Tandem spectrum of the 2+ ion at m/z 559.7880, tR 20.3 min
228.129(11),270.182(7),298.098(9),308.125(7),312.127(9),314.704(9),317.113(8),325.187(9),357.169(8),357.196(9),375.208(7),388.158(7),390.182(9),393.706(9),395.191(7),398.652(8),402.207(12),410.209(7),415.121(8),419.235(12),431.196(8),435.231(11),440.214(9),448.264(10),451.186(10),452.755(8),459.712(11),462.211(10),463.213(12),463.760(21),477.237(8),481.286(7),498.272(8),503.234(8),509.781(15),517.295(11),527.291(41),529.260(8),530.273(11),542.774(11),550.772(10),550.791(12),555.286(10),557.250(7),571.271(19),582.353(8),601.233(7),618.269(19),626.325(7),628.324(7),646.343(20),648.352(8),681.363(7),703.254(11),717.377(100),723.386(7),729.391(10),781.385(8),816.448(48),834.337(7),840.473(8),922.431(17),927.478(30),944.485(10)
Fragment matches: y5 at 517.295, y6 +E at 646.343, y7 +A at 717.377, y8 +V at 816.448, y6-H2O at 628.324, y9-NH3 at 927.478, precursor-H2O(2+) at 550.791
Putative peptide: SSQVAEADAIK
Confidence: good
Modified residues: none
Formula: C46H79N13O19
Calculated mass: 1117.5615 Da
Precursor error: -0.1 ppm
Matched intensity: 28%
From protein: Long-chain-fatty-acid--CoA ligase (CCNA_03292, A0A0H3CCX6)
Species: Caulobacter vibrioides
Measured neutral mass: 1117.561 Da

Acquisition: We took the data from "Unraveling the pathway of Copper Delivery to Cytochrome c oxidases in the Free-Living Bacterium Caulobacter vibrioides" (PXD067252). Derived from Caulobacter vibrioides NA1000. Sample details: strain: NA1000; material: whole cells. For digestion, trypsin was used. The measurements were made on timsTOF Pro.